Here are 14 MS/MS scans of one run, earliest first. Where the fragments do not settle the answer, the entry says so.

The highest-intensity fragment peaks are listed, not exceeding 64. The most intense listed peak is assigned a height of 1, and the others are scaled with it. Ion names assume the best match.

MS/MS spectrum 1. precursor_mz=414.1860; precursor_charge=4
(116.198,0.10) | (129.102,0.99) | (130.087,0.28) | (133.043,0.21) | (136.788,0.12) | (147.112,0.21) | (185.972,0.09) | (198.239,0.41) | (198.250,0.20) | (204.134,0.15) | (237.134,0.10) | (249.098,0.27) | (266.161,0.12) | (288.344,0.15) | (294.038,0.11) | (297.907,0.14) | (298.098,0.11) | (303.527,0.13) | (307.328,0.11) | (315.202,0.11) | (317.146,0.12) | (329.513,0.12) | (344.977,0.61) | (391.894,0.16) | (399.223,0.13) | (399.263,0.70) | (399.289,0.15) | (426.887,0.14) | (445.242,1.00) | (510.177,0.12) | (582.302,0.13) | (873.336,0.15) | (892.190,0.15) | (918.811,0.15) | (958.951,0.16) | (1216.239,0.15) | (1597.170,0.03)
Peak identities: y1-H2O = 129.102, y1-NH3 = 130.087, immonium C(cam) = 133.043, y1 = 147.112, y2 = 204.134, b4++ = 249.098, y5 = 445.242
Possible identities:
* AQHC(cam)ETGC(cam)HKPGSGK - 0.90
Modified residues: carbamidomethylation on C4 and carbamidomethylation on C8
Order not shown by the fragments: A1-C4, E5-K10, P11-S13

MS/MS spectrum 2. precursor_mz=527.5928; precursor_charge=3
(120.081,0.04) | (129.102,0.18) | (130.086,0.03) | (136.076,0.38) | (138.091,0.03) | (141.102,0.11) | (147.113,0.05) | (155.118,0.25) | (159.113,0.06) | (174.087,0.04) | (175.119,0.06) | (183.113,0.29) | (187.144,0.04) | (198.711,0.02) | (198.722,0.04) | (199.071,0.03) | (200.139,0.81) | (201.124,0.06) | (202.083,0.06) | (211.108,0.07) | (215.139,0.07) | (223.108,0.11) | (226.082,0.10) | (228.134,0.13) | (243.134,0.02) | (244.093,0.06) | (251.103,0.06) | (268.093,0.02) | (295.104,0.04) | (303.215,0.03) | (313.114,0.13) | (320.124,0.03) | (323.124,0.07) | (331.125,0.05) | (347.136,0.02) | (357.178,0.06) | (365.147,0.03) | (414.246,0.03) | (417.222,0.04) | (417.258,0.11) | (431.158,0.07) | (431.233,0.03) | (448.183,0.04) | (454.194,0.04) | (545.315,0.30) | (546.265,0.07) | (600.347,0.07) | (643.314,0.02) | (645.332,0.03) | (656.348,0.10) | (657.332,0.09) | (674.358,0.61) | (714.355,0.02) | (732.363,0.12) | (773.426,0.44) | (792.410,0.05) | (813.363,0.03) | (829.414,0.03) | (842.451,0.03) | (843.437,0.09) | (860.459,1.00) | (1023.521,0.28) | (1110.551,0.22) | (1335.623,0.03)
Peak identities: y1-H2O = 129.102, y1-NH3 = 130.086, immonium Y = 136.076, y1 = 147.113, int(NS-CO) = 174.087, a2 = 200.139, int(NS) = 202.083, b2-NH3 = 211.108, int(LE-CO) = 215.139, int(SY-CO) = 223.108, int(EN-H2O) = 226.082, b2 = 228.134, int(LE) = 243.134, int(EN) = 244.093, int(SY) = 251.103, y2 = 303.215, int(ENS-H2O) = 313.114, int(ENS) = 331.125, int(NSY-H2O) = 347.136, b3 = 357.178, int(NSY) = 365.147, y3 = 417.258, b4-NH3 = 454.194, y4 = 545.315, y5-H2O = 656.348, y5-NH3 = 657.332, y5 = 674.358, y6 = 773.426, y7-H2O = 842.451, y7-NH3 = 843.437, y7 = 860.459, y8 = 1023.521, y9 = 1110.551, y11-H2O = 1335.623
Possible identities:
* NLENSYSVEQNRK - 0.99
Modified residues: none
Order not shown by the fragments: N1-L2

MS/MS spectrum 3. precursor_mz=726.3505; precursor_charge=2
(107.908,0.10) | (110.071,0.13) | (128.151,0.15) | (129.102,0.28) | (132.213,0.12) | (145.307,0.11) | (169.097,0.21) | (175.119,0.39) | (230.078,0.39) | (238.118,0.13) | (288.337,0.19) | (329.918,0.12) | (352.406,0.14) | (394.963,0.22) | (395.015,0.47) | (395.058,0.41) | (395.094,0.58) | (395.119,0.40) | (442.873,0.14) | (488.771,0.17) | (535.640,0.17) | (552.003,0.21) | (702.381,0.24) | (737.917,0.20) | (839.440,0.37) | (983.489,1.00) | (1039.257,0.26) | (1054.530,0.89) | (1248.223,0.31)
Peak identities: immonium H = 110.071, int(PA) = 169.097, y1 = 175.119, b2 = 230.078, y6 = 702.381, y7 = 839.440, y9 = 983.489, y10 = 1054.530
Possible identities:
* DNPAAGSHDEVAIR - 0.90
Modified residues: none
Order not shown by the fragments: D1-N2, P3-A4, G6-S7, D9-I13

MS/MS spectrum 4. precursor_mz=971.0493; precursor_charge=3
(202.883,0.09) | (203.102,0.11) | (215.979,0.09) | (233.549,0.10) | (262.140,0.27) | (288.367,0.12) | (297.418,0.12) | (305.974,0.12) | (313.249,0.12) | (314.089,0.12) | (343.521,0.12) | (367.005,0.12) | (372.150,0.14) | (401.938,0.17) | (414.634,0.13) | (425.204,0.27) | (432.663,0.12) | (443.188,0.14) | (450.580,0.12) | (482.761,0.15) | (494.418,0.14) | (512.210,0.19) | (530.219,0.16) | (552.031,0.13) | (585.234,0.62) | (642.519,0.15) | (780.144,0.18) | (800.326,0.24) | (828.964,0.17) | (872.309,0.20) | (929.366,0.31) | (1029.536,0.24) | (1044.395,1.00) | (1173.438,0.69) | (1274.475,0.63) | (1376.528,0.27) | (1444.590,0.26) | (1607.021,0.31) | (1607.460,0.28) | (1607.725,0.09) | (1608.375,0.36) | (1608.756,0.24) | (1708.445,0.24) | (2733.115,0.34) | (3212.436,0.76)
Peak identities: int(TT) = 203.102, y2 = 262.140, b5-H2O = 372.150, y3 = 425.204, b6-H2O = 443.188, b7-H2O = 530.219, y4 = 585.234, y6 = 800.326, y7 = 929.366, y8 = 1044.395, y9 = 1173.438, y10 = 1274.475
Possible identities:
* TGSSGASVDNAENDGSSTTEDENTC(cam)YDK - 0.90
Modified residues: carbamidomethylation on C25
Order not shown by the fragments: T1-T18, N23-T24, D27-K28

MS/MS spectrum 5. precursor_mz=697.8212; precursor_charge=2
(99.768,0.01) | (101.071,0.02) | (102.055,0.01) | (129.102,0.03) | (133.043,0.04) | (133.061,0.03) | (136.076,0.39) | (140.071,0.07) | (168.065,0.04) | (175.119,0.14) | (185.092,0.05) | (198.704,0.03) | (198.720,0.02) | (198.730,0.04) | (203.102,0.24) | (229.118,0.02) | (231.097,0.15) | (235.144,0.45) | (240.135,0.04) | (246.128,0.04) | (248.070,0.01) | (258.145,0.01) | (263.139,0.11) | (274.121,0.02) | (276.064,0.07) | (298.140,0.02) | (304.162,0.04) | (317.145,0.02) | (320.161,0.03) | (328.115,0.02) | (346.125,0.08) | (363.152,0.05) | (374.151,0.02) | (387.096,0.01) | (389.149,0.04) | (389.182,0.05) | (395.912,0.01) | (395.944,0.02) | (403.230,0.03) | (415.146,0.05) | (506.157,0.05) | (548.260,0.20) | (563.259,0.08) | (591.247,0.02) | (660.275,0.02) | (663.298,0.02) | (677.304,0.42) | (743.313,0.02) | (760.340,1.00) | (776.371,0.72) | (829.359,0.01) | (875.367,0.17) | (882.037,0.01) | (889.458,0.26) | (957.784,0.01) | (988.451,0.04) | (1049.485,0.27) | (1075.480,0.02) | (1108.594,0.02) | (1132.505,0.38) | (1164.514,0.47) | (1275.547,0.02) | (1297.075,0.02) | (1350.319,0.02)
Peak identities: immonium C(cam) = 133.043, immonium Y = 136.076, y1 = 175.119, int(ID) = 229.118, a2 = 235.144, int(GSI-H2O) = 240.135, int(DC(cam)-CO) = 248.070, int(GSI) = 258.145, b2 = 263.139, int(DC(cam)) = 276.064, b3 = 320.161, int(DPD) = 328.115, int(C(cam)NV) = 374.151, b4-H2O = 389.182, y4 = 548.260, y6-NH3 = 743.313, y6 = 760.340, y7 = 875.367, y8 = 988.451, y9 = 1075.480, y10 = 1132.505
Possible identities:
* YVGSIDPDC(cam)NVR - 0.99
Modified residues: carbamidomethylation on C9
Order not shown by the fragments: Y1-V2, P7-D8, C9-V11

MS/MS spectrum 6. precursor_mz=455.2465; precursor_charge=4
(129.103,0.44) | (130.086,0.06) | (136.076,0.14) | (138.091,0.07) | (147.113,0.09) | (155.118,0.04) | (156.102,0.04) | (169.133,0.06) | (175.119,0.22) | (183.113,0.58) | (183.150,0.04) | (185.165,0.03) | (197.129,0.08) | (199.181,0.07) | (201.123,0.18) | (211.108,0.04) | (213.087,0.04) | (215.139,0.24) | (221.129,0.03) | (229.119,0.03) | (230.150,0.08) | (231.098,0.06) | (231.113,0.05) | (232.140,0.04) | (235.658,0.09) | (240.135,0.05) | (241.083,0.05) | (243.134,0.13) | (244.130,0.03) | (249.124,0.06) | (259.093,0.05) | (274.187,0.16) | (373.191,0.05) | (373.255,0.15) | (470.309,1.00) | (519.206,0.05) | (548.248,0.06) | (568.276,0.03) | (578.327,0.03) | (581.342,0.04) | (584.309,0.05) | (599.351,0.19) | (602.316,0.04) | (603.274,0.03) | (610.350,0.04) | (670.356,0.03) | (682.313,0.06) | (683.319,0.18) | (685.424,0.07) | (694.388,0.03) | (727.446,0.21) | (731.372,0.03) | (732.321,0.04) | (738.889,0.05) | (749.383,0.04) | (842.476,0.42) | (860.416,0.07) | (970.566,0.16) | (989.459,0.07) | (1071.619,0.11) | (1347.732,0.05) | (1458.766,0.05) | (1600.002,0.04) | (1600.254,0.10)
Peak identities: int(PV-CO) = 169.133, y1 = 175.119, int(PV) = 197.129, a2 = 201.123, b2-H2O = 211.108, int(LE-CO) = 215.139, int(FT-CO) = 221.129, b2 = 229.119, int(TK) = 230.150, int(EE-CO) = 231.098, int(FT-H2O) = 231.113, y4++ = 235.658, int(EE-H2O) = 241.083, int(LE) = 243.134, int(KD) = 244.130, int(FT) = 249.124, int(EE) = 259.093, y2 = 274.187, y3 = 373.255, y4 = 470.309, y5-H2O = 581.342, y5 = 599.351, y6 = 727.446, y12++ = 738.889, y7 = 842.476, y8 = 970.566, y9 = 1071.619, y11 = 1347.732, y12-H2O = 1458.766
Possible identities:
* EVLEEFTKDKEPVVR - 0.99
Modified residues: none
Order not shown by the fragments: E1-V2, E5-F6

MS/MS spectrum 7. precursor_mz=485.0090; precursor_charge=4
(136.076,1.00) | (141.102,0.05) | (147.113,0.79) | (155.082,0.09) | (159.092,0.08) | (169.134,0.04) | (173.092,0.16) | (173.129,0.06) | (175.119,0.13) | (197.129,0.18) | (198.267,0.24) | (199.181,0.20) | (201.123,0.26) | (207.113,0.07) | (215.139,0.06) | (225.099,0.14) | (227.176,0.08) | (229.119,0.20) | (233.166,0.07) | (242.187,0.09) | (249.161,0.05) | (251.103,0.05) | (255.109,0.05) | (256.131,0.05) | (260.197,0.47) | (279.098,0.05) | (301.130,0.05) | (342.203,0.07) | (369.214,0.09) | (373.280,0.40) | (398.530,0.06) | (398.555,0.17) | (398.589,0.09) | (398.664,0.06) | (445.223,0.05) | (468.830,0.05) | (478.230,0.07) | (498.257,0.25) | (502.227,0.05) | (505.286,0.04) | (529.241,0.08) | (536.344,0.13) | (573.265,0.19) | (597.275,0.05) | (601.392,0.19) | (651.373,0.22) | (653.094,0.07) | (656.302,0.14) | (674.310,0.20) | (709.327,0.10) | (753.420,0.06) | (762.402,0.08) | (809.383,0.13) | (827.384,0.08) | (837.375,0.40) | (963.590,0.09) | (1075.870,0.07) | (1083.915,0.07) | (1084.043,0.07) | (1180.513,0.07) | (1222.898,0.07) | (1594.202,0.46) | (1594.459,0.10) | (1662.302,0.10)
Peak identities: immonium Y = 136.076, y1 = 147.113, int(IL-CO) = 199.181, int(DI-CO) = 201.123, int(HS) = 225.099, int(IL) = 227.176, int(DI) = 229.119, y2-H2O = 242.187, y2 = 260.197, int(YH) = 301.130, int(DIL) = 342.203, y3 = 373.280, int(SFKD) = 478.230, int(DRTE) = 502.227, b5 = 573.265, y5 = 601.392, b6-H2O = 656.302, b6 = 674.310, a7 = 809.383, b7 = 837.375, y8 = 963.590
Possible identities:
* ADRTETYHSFKDILLK - 0.99
Modified residues: none
Order not shown by the fragments: A1-E5, S9-K11, D12-I13

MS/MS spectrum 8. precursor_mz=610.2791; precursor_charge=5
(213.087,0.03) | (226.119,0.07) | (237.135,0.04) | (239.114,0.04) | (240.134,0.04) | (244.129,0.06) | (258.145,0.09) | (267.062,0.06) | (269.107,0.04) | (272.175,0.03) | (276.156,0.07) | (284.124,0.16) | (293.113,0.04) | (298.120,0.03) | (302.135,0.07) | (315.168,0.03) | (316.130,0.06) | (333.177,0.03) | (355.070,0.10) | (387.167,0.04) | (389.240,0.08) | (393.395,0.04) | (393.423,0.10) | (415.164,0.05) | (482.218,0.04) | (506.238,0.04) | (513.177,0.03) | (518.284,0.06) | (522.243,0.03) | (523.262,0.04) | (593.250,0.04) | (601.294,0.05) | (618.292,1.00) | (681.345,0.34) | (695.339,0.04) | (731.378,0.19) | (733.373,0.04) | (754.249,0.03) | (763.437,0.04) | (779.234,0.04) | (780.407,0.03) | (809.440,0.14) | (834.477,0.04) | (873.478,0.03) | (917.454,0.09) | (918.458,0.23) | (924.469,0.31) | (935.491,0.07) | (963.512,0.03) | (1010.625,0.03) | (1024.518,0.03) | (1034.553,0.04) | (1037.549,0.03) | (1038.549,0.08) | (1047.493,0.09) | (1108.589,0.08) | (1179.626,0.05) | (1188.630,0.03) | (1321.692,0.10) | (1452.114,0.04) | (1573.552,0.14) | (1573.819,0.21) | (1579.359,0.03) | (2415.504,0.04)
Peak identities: int(TAA-H2O) = 226.119, int(TAA) = 244.129, y2-H2O = 258.145, y2 = 276.156, int(TAAA) = 315.168, y3 = 389.240, int(DMHE) = 513.177, y4 = 518.284, y5 = 681.345, y14++ = 780.407, y6 = 809.440, y7 = 924.469, y8 = 1037.549, y9 = 1108.589, y10 = 1179.626, y12 = 1321.692
Possible identities:
* NADMHEDM(ox)QETAVHTAAAALDKYEIEK - 0.50
* NADM(ox)HEDMQETAVHTAAAALDKYEIEK - 0.35
Same sequence; the site is what is uncertain.
Further peaks fit a co-eluting peptide: ATEWLPGMEGK/2 at m/z 609.80, with b3 = 302.135, y3 = 333.177, b5 = 601.294, y6 = 618.292, y7 = 731.378, y8 = 917.454

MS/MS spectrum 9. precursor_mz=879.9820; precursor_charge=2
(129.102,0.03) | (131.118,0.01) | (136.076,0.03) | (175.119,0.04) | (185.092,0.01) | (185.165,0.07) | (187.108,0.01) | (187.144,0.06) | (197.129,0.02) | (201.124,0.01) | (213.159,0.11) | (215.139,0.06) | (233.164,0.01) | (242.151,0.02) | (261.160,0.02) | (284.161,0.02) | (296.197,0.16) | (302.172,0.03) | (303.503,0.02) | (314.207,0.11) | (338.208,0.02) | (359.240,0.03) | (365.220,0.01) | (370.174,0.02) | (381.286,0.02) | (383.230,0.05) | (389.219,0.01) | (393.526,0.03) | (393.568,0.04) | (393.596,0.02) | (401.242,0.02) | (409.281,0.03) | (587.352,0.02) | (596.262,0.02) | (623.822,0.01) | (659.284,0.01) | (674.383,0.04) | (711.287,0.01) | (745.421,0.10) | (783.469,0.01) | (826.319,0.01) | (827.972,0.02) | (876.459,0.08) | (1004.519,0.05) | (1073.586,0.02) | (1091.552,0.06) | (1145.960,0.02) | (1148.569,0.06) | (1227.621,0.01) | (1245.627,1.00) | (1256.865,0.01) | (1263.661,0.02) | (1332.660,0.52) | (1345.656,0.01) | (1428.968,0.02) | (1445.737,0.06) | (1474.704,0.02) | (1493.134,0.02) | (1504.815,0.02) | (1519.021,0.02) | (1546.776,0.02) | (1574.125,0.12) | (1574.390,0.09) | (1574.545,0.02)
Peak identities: y1 = 175.119, int(SP) = 185.092, a2 = 185.165, int(SV) = 187.108, int(LT-CO) = 187.144, int(LT-H2O) = 197.129, int(IS) = 201.124, b2 = 213.159, int(LT) = 215.139, int(TIS-H2O) = 284.161, b3-H2O = 296.197, int(TIS) = 302.172, b3 = 314.207, y3 = 359.240, int(PGSQ) = 370.174, b4-H2O = 409.281, y5 = 587.352, y6 = 674.383, y7 = 745.421, y8 = 876.459, y9 = 1004.519, y10 = 1091.552, y11 = 1148.569, y12-H2O = 1227.621, y12 = 1245.627, y13 = 1332.660, y14 = 1445.737, y15 = 1546.776
Possible identities:
* VLTISPGSQMASVELAR - 0.90
Modified residues: none
Order not shown by the fragments: V1-L2, V13-E14, L15-A16

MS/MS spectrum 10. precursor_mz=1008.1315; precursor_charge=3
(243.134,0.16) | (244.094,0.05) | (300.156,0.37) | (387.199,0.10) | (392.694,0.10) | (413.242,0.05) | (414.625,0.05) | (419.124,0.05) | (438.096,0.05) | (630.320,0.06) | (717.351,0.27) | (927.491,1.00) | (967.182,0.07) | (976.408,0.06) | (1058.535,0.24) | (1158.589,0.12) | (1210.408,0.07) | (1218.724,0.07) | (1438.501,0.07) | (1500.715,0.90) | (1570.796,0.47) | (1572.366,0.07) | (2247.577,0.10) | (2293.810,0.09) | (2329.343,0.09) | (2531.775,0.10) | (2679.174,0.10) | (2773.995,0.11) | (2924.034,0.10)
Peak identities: int(EL) = 243.134, b3 = 300.156, y3 = 387.199, b4 = 413.242, int(C(cam)EE) = 419.124, y6 = 630.320, y7 = 717.351, y9 = 927.491, y10 = 1058.535, y14 = 1500.715
Possible identities:
* LGELEGVM(ox)MC(cam)EEKPMDVMPLSSGVPDR - 0.45
* LGELEGVMM(ox)C(cam)EEKPMDVMPLSSGVPDR - 0.40
Same sequence; the site is what is uncertain.

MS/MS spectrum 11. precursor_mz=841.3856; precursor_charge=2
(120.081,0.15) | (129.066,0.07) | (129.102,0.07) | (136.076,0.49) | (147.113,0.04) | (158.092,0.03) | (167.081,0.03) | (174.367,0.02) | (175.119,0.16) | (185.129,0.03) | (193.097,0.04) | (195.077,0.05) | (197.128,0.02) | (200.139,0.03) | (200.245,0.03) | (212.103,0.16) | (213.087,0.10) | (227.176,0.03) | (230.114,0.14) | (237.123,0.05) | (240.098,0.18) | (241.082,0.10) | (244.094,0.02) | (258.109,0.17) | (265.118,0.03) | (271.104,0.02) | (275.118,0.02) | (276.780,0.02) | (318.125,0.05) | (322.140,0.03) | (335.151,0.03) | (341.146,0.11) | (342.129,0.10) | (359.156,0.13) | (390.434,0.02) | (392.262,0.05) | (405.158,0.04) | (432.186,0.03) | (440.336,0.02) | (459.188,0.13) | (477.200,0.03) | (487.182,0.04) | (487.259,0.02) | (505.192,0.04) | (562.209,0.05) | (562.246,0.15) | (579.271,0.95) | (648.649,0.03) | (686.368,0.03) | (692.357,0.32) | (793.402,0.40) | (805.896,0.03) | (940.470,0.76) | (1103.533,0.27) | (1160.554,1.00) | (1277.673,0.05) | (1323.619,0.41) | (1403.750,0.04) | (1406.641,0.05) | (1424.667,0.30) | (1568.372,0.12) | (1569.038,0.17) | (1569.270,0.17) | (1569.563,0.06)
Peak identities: immonium F = 120.081, immonium Y = 136.076, y1-NH3 = 158.092, y1 = 175.119, a2 = 230.114, int(TY-CO) = 237.123, b2-H2O = 240.098, b2-NH3 = 241.082, b2 = 258.109, int(TY) = 265.118, y2-NH3 = 318.125, int(TYG) = 322.140, y2 = 335.151, b3-H2O = 341.146, b3-NH3 = 342.129, b3 = 359.156, int(PFC(cam)) = 405.158, b4-NH3 = 505.192, b5-NH3 = 562.209, y4-NH3 = 562.246, y4 = 579.271, y5 = 692.357, y6 = 793.402, y7 = 940.470, y8 = 1103.533, y9 = 1160.554, y10 = 1323.619, y11 = 1424.667
Possible identities:
* QETYGYFTLPFC(cam)R - 0.99
Modified residues: carbamidomethylation on C12
Order not shown by the fragments: Q1-E2, P10-F11

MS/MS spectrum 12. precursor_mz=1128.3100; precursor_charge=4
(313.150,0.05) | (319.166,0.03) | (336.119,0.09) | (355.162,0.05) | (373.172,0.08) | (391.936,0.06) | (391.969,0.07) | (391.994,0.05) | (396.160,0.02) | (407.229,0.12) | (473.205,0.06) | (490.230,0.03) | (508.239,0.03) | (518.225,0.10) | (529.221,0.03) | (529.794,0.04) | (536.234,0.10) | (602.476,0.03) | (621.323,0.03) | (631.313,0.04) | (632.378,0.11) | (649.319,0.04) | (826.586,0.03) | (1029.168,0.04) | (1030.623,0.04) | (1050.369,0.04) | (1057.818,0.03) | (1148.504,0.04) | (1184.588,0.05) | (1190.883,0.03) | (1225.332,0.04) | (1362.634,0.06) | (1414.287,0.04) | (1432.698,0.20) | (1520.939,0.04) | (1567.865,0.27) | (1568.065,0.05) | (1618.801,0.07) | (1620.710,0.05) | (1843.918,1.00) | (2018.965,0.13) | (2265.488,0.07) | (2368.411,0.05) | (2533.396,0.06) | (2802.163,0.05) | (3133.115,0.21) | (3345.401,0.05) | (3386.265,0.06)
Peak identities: int(PQS) = 313.150, int(GDY) = 336.119, b4-H2O = 355.162, b4 = 373.172, y3 = 407.229, a5 = 508.239, b5-H2O = 518.225, b5 = 536.234, a6 = 621.323, b6-H2O = 631.313, y5 = 632.378, b6 = 649.319, y10 = 1184.588, y12 = 1432.698, y14 = 1618.801, y16 = 1843.918
Possible identities:
* SIGDYIPGMTERPYSETIEEVLSVPQSVFTSSSYQPKPYK - 0.60

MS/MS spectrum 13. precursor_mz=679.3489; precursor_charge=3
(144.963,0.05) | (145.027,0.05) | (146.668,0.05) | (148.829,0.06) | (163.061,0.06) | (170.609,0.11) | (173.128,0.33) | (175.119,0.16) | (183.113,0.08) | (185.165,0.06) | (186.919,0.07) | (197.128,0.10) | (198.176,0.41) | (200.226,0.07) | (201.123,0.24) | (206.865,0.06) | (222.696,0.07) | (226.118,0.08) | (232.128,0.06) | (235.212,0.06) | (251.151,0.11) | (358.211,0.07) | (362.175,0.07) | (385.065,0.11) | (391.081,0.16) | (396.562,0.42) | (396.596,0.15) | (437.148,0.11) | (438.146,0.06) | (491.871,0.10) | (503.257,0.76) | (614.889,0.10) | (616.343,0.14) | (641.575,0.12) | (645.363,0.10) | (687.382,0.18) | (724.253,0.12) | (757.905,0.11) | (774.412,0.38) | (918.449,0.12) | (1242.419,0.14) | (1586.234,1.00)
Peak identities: a2 = 173.128, y1 = 175.119, b2-H2O = 183.113, b2 = 201.123, y5 = 503.257, y6 = 616.343, y7 = 687.382, y8 = 774.412
Possible identities:
* SLTFGDSVQDVLSALGSPSR - 0.90
Modified residues: none
Order not shown by the fragments: S1-L2, T3-L12, G16-S19

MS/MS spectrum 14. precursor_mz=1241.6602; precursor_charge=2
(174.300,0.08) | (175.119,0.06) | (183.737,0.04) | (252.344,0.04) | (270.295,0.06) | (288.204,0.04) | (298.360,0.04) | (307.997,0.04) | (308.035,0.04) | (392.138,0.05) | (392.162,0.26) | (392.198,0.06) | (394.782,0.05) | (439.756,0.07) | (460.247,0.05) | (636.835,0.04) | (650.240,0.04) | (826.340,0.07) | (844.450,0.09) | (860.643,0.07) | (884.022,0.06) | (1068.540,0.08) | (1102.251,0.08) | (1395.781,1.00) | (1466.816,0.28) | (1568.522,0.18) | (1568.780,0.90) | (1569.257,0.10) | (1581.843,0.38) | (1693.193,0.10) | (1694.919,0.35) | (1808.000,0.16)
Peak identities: y1 = 175.119, y2 = 288.204, y7 = 844.450, y12 = 1395.781, y13 = 1466.816, y14 = 1581.843, y15 = 1694.919, y16 = 1808.000
Possible identities:
* TFGNPASIIDAPLVEIAEINEIR - 0.90
Modified residues: none
Order not shown by the fragments: T1-S7, P12-I16, A17-E21

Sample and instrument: The material is from Schistosoma mansoni. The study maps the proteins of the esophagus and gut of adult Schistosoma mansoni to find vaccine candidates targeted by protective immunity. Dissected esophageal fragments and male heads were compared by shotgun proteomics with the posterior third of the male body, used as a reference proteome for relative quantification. Sample conditions: material: esophageal fragment; time: adult, 45 days after mouse infection. The protease used was trypsin.